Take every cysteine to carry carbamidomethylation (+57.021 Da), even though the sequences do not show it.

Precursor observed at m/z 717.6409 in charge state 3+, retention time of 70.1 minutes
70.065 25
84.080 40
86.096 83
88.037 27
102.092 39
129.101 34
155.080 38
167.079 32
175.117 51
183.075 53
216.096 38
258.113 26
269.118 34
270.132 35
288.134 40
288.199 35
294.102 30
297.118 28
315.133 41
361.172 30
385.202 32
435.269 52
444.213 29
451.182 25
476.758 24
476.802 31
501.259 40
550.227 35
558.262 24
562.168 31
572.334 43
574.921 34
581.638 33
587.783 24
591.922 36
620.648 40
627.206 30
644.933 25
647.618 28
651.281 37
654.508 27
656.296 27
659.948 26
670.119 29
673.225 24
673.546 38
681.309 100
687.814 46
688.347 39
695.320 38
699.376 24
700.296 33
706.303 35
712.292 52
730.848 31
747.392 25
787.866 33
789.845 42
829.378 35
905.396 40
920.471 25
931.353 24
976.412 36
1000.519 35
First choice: EANDM(+15.99)NVDMDAGNWHFLR
How sure: 0.99
Mods: oxidation on M5
Formula: C90H131N27O31S2
Theoretical neutral mass: 2149.8946 Da
Share of listed intensity explained: 28%
Backbone bonds with an ion: 10 of 17
Source protein: Photosynthetic protein synthase I (HFX_1248, I3R401)
Residues: 135-152
Order taken from the database: E1-N3, D4-M5, D8-M9, A11-W14
What each peak is: imm. L/I 86.10; y1+ 175.12; b2-H2O+ 183.08; y2+ 288.20; b3-H2O+ 297.12; b3+ 315.13; y3+ 435.27; y9++ 558.26; y4+ 572.33; b6-H2O+ 673.23; y11++ 681.31; y12++ 730.85; y13++ 787.87; y8+ 1000.52

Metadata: The sample was sourced from Haloferax mediterranei ATCC 33500. Experimental condition: strain: R-4 (ATCC 33500); material: membrane fraction (detergent micelles); genotype: wild type; treatment: anaerobic with 50 mM nitrate (denitrifying); time: 6 days anaerobic incubation; medium: 20% salt water with 0.5% yeast extract; extract: Triton X-100 solubilised membrane proteins; method: reversed-phase peptide LC, positive ESI QTOF, Auto MS/MS. Proteolytic enzyme: trypsin. Dissociation method: CID.